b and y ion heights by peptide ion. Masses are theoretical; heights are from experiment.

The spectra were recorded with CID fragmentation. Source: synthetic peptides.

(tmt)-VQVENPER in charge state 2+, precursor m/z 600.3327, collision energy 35
175.119;13 (y1)
329.239;30 (b1)
401.214;15 (y3)
457.297;26 (b2)
515.257;90 (y4)
556.366;28 (b3)
644.300;13 (y5)
685.408;100 (b4)
743.368;18 (y6)
799.451;75 (b5)
871.427;53 (y7)
896.504;3 (b6)
1025.547;61 (b7)

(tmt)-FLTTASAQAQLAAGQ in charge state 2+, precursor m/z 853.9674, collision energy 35
275.135;7 (y3)
346.172;20 (y4)
377.239;7 (b1)
459.256;27 (y5)
490.323;13 (b2)
587.315;27 (y6)
591.370;33 (b3)
658.352;33 (y7)
692.418;20 (b4)
763.455;100 (b5)
786.410;33 (y8)
921.524;47 (b7)
944.480;27 (y10)
1015.517;7 (y11)
1049.583;67 (b8)
1116.564;13 (y12)
1120.620;53 (b9)
1217.612;13 (y13)
1248.679;53 (b10)
1330.696;7 (y14)
1361.763;60 (b11)
1432.800;47 (b12)
1503.837;13 (b13)
1560.858;20 (b14)

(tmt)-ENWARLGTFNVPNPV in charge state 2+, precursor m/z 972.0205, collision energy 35
329.182;1 (y3)
359.213;2 (b1)
426.235;14 (y4)
473.256;3 (b2)
525.303;2 (y5)
528.793;1 (b7++)
652.851;3 (b9++)
659.335;3 (b3)
709.873;48 (b10++)
730.372;5 (b4)
759.407;37 (b11++)
786.414;3 (y7)
807.933;16 (b12++)
864.955;100 (b13++)
886.473;7 (b5)
887.462;4 (y8)
913.481;14 (b14++)
944.484;3 (y9)
999.557;4 (b6)
1056.579;3 (b7)
1057.568;2 (y10)
1157.626;3 (b8)
1213.669;2 (y11)
1284.706;4 (y12)
1304.695;2 (b9)
1418.738;5 (b10)
1517.806;38 (b11)
1584.828;2 (y14)
1728.902;5 (b13)

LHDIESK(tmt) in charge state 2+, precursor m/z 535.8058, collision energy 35
251.150;51 (b2)
348.172;6 (b6++)
366.177;29 (b3)
376.276;17 (y1)
463.308;39 (y2)
479.261;84 (b4)
592.350;57 (y3)
608.304;26 (b5)
695.336;7 (b6)
705.434;30 (y4)
820.461;100 (y5)

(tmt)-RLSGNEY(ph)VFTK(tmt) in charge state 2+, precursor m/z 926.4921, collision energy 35
376.276;8 (y1)
386.271;8 (b1)
477.323;6 (y2)
499.355;5 (b2)
586.387;4 (b3)
624.392;9 (y3)
643.409;2 (b4)
723.460;5 (y4)
757.452;6 (b5)
886.494;100 (b6)
966.490;9 (y5)
1095.532;1 (y6)
1129.524;3 (b7)
1209.575;2 (y7)
1228.593;6 (b8)
1266.597;9 (y8)
1353.629;8 (y9)
1375.661;6 (b9)
1466.713;7 (y10)
1476.709;2 (b10)

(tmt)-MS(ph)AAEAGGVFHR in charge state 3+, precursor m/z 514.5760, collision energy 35
156.593;3 (y2++)
175.119;21 (y1)
230.127;45 (y3++)
279.661;8 (y4++)
308.172;15 (y5++)
312.178;23 (y2)
336.682;48 (y6++)
361.211;7 (b1)
372.201;60 (y7++)
436.722;34 (y8++)
459.246;92 (y3)
472.241;59 (y9++)
507.759;45 (y10++)
528.209;12 (b2)
558.315;29 (y4)
591.259;8 (y11++)
599.246;31 (b3)
615.336;43 (y5)
670.283;57 (b4)
672.358;100 (y6)
684.304;51 (b11++)
743.395;44 (y7)
799.326;68 (b5)
870.363;19 (b6)
872.437;20 (y8)
927.384;5 (b7)
984.406;16 (b8)
1083.474;4 (b9)

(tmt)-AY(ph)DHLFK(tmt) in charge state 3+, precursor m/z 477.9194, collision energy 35
318.718;2 (y3++)
376.276;29 (y1)
387.247;11 (y4++)
398.665;90 (b4++)
455.207;35 (b5++)
523.344;100 (y2)
528.741;8 (b6++)
636.428;26 (y3)
659.264;12 (b3)
796.323;14 (b4)

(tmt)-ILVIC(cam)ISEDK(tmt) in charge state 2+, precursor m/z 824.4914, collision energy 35
343.254;50 (b1)
376.276;100 (y1)
456.338;77 (b2)
490.750;3 (y6++)
491.303;24 (y2)
555.407;96 (b3)
620.345;16 (y3)
653.368;9 (y9++)
668.491;58 (b4)
707.377;56 (y4)
828.521;16 (b5)
941.606;26 (b6)
980.492;75 (y6)
1028.638;12 (b7)
1093.576;88 (y7)
1157.680;16 (b8)
1192.645;45 (y8)
1272.707;61 (b9)
1305.729;46 (y9)

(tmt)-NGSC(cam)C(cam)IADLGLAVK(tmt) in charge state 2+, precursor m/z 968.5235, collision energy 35
344.213;5 (b1)
376.276;33 (y1)
401.235;3 (b2)
475.344;20 (y2)
488.267;6 (b3)
546.381;21 (y3)
648.297;6 (b4)
659.465;8 (y4)
716.487;31 (y5)
808.328;13 (b5)
829.571;100 (y6)
921.412;20 (b6)
944.598;16 (y7)
992.449;13 (b7)
1015.635;21 (y8)
1107.476;100 (b8)
1128.719;6 (y9)
1220.560;20 (b9)
1277.582;11 (b10)
1288.750;5 (y10)
1390.666;16 (b11)
1448.780;5 (y11)
1461.703;17 (b12)
1535.812;3 (y12)
1560.771;22 (b13)
1592.834;6 (y13)

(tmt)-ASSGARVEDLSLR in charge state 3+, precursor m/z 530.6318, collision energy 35
175.119;7 (y1)
288.203;2 (y2)
301.207;3 (b1)
366.698;3 (y6++)
375.235;4 (y3)
380.219;10 (b6++)
388.239;2 (b2)
416.232;2 (y7++)
429.753;2 (b7++)
475.271;4 (b3)
488.319;70 (y4)
494.283;12 (y8++)
551.788;100 (b9++)
558.312;2 (y10++)
601.828;2 (y11++)
603.330;20 (b5)
608.330;11 (b10++)
645.344;4 (y12++)
651.846;42 (b11++)
708.388;18 (b12++)
732.389;12 (y6)
831.457;10 (y7)

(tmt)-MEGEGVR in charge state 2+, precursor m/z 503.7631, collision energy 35
175.119;36 (y1)
230.629;28 (y4++)
274.187;3 (y2)
331.209;78 (y3)
361.211;15 (b1)
460.251;12 (y4)
517.273;36 (y5)
547.275;12 (b3)
646.315;21 (y6)
676.317;100 (b4)
733.339;61 (b5)
832.407;61 (b6)

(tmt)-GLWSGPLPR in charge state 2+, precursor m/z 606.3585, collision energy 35
175.119;3 (y1)
270.169;1 (y5++)
272.172;13 (y2)
287.192;20 (b1)
385.256;2 (y3)
400.276;33 (b2)
463.266;3 (y8++)
482.309;14 (y4)
539.330;33 (y5)
586.355;35 (b3)
626.362;45 (y6)
673.387;24 (b4)
730.409;43 (b5)
812.441;51 (y7)
827.461;7 (b6)
925.525;13 (y8)
940.545;100 (b7)
1037.598;8 (b8)

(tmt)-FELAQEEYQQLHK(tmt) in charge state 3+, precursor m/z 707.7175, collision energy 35
257.171;14 (y2++)
313.713;6 (y3++)
376.276;45 (y1)
377.742;10 (y4++)
506.281;15 (b2)
513.335;100 (y2)
523.303;1 (y6++)
587.825;9 (y7++)
619.365;17 (b3)
626.419;37 (y3)
652.346;4 (y8++)
690.402;25 (b4)
751.894;3 (y10++)
754.477;19 (y4)
808.436;5 (y11++)
818.461;28 (b5)
873.438;19 (b12++)
882.536;15 (y5)
947.504;24 (b6)
1045.599;4 (y6)
1076.546;55 (b7)
1174.642;1 (y7)
1239.609;18 (b8)
1367.668;8 (b9)
1495.727;5 (b10)
1608.811;8 (b11)